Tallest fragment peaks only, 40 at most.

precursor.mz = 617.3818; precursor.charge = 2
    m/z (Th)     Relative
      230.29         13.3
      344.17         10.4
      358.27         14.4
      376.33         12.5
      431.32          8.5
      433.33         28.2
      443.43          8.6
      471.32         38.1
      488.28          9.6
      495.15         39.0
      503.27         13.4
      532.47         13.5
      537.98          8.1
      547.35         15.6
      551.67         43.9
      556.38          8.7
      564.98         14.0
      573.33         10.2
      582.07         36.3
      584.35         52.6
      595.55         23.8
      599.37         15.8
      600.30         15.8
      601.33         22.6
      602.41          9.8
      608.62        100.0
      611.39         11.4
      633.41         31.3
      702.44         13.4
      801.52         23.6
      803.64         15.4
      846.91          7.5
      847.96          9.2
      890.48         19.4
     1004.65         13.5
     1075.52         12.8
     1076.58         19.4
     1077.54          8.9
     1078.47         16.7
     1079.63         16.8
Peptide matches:
  (tmt)-NSGITVGK(tmt) | confident
Modified residues: a TMT 6/10/11-plex tag on the N-terminus and a TMT 6/10/11-plex tag on K8 | Error: -0.3 ppm | Share of listed intensity explained: 53% | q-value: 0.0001 | Observed mass: 1232.749 Da | Order not shown by the fragments: none
Fragment annotation:
- 344.17: b1
- 358.27: y1-H2O
- 376.33: y1
- 431.32: b2
- 433.33: y2
- 471.32: b3-NH3
- 488.28: b3
- 532.47: y3
- 584.35: b4-NH3
- 601.33: b4
- 602.41: b4 isotope
- 608.62: parent-H2O++
- 633.41: y4
- 702.44: b5
- 801.52: b6
- 803.64: y6
- 890.48: y7

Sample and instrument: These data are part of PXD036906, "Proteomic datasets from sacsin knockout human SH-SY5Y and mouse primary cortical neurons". The biological source of the sample is Mus musculus. The digesting enzyme was trypsin. Dissociation method: CID. Expect fragment mass errors of up to 0.5 m/z.